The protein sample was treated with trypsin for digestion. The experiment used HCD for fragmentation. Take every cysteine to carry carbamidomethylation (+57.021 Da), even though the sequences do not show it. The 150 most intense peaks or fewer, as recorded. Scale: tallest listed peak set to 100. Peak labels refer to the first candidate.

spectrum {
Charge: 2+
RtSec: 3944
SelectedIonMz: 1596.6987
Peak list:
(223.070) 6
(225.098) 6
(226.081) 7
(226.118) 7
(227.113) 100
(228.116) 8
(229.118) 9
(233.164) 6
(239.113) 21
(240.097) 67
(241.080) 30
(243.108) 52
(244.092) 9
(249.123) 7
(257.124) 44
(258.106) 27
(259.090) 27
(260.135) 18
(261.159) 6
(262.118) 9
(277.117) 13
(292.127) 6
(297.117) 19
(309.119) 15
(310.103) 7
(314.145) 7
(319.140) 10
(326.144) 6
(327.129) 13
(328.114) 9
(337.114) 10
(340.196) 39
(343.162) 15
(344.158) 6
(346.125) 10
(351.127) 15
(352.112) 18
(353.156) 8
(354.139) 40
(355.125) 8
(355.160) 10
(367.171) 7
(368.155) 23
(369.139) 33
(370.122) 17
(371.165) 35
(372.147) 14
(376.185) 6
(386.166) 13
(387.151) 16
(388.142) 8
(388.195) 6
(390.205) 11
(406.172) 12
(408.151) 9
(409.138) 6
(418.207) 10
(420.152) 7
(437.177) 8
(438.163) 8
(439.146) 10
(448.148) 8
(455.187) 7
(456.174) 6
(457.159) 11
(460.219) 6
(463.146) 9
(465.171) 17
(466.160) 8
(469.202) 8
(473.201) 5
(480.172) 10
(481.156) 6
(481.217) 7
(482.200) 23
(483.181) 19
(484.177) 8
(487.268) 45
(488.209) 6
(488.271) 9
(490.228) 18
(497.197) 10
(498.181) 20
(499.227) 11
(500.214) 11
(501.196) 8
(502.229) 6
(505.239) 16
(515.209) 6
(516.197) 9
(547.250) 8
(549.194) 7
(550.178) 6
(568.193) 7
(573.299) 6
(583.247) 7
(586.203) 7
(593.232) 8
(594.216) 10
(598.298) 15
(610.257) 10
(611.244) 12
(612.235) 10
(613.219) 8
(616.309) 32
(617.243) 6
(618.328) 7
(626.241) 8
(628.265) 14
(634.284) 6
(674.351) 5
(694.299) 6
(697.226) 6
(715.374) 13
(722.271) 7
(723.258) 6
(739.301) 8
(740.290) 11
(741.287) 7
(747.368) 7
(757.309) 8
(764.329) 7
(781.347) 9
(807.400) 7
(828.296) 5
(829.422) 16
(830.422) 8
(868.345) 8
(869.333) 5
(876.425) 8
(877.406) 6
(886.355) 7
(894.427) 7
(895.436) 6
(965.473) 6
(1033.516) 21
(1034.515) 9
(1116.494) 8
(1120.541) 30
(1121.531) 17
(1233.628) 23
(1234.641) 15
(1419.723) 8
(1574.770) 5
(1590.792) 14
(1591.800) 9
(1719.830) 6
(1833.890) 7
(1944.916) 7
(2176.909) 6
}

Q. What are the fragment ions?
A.
  227.113 y2 +AH
  340.196 y3 +L
  487.268 y4 +F
  616.309 y5 +E
  715.374 y6 +V
  829.422 y7 +N
  1033.516 y9 +GF
  1120.541 y10 +S
  1233.628 y11 +L
  1419.723 y13 +SV
  1590.792 y15 +GN
  1719.830 y16 +E
  1833.890 y17 +N
  243.108 b3 +GGQ
  371.165 b4 +Q
  499.227 b5 +Q
  628.265 b6 +E
  757.309 b7 +E
  886.355 b8 +E
  598.298 y5-H2O
  1944.916 y18-NH3
  225.098 b3-H2O
  226.081 b3-NH3
  353.156 b4-H2O
  354.139 b4-NH3
  481.217 b5-H2O
  482.200 b5-NH3
  610.257 b6-H2O
  611.244 b6-NH3
  739.301 b7-H2O
  740.290 b7-NH3
  868.345 b8-H2O
  869.333 b8-NH3
  292.127 internal SGF
  314.145 internal GQQ
  319.140 internal GFN
  328.114 internal EES-H2O
  343.162 internal NVE
  346.125 internal EES
  368.155 internal QQE-H2O
  369.139 internal QEE-H2O
  376.185 internal VEF
  386.166 internal QQE
  387.151 internal QEE
  390.205 internal EFL
  406.172 internal SGFN
  418.207 internal GFNV
  490.228 internal FNVE
  501.196 internal EEQN
  515.209 internal QQEE
  516.197 internal QEEE
  228.116 y2 isotope
  488.271 y4 isotope
  741.287 b7-NH3 isotope
  830.422 y7 isotope
  1034.515 y9 isotope
  1234.641 y11 isotope
  1591.800 y15 isotope

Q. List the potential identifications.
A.
  GGQQQEEESEEQNEGNSVLSGFNVEFLAH - very strong, 99%

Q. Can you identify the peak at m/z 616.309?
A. The peak at m/z 616.309 belongs to y5, i.e. the last 5 residues (EFLAH), charge 1+.

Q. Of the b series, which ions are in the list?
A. b3, b4, b5, b6, b7 and b8.

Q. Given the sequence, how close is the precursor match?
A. Referenced to the computed m/z of 1596.7031, the error is -2.7 ppm.

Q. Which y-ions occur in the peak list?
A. y2, y3, y4, y5, y6, y7, y9, y10, y11, y13, y15, y16 and y17.